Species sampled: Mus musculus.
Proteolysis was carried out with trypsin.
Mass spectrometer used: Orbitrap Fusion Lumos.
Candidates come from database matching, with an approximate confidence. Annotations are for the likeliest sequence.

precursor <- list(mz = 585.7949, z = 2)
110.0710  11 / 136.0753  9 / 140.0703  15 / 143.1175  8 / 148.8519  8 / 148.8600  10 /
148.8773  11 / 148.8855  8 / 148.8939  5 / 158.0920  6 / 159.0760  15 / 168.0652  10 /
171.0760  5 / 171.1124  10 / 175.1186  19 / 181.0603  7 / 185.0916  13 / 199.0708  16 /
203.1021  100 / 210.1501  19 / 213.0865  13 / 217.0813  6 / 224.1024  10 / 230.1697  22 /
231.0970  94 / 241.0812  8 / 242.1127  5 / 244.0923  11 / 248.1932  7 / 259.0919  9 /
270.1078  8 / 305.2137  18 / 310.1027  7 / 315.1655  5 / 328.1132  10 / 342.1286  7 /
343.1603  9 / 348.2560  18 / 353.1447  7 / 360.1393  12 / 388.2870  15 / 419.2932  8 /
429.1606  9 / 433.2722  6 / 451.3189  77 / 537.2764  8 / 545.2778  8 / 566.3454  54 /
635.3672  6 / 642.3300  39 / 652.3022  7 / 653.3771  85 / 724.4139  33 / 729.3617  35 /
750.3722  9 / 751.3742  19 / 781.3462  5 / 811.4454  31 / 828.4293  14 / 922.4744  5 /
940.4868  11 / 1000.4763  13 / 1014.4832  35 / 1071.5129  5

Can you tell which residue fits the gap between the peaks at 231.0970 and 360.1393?
The spacing comes out at 129.0423. That corresponds to glutamate (E), residue mass 129.0426.

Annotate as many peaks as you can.
451.3189 y_1+, 566.3454 y_2+, 653.3771 y_3+, 724.4139 y_4+, 811.4454 y_5+, 940.4868 y_6+, 231.0970 b_2+, 360.1393 b_3+, 635.3672 y_3-H2O+, 922.4744 y_6-H2O+, 213.0865 b_2-H2O+, 342.1286 b_3-H2O+, 429.1606 b_4-H2O+, 203.1021 a_2+, 159.0760 internal-SA, 199.0708 internal-ES-H2O, 217.0813 internal-ES, 241.0812 internal-EE-H2O, 259.0919 internal-EE, 305.2137 whole tag

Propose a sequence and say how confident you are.
- TEESASDK[TMTpro] (confidence 99%)

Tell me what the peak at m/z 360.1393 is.
At m/z 360.1393 the ion is b_3+, which denotes the first 3 residues (TEE), charge 1+.

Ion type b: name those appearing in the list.
b2 and b3.

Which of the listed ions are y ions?
y1, y2, y3, y4, y5 and y6.